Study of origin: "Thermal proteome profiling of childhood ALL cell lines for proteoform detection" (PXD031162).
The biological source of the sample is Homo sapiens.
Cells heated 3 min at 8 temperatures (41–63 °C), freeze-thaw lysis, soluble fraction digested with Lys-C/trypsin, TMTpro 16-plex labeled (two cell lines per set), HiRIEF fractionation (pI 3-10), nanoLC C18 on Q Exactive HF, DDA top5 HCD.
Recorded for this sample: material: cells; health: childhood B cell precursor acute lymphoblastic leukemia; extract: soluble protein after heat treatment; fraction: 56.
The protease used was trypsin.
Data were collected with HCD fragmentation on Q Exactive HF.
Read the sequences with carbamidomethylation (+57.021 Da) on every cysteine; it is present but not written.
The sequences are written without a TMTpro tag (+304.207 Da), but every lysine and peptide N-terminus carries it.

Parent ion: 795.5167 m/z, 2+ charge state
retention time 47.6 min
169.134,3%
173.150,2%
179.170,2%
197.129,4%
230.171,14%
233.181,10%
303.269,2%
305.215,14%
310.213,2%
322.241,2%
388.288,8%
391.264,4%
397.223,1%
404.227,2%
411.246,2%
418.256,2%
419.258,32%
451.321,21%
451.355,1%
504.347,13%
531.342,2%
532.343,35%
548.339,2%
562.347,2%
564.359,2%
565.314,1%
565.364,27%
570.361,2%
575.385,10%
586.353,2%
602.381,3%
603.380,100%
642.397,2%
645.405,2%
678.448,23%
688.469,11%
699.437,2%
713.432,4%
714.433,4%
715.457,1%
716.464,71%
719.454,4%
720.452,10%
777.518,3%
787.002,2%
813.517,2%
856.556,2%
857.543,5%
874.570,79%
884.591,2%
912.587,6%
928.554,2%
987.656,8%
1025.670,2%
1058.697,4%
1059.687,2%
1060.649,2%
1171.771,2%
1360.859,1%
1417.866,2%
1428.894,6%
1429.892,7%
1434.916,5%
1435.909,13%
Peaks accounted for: y1 +K 451.32; y2 +N 565.36; y3 +I 678.45; y4 +V 777.52; y5 +P 874.57; y6 +I 987.66; y7 +A 1058.70; y8 +L 1171.77; b1 +N 419.26; b2 +L 532.34; b3 +A 603.38; b4 +I 716.46; b5 +P 813.52; b6 +V 912.59; b7 +I 1025.67; y2-NH3 548.34; y5-NH3 857.54; b3-NH3 586.35; b4-NH3 699.44; a1 391.26; a2 504.35; a3 575.39; a4 688.47; a6 884.59; p-NH3²⁺ 787.00; internal PV-CO 169.13; internal PV 197.13; internal IPV 310.21; intact tag 305.22
ID: NLAIPVINK, 0.99
Precursor error: +1.7 ppm
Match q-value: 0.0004
Taxon: Homo sapiens
Observed mass: 1589.019 Da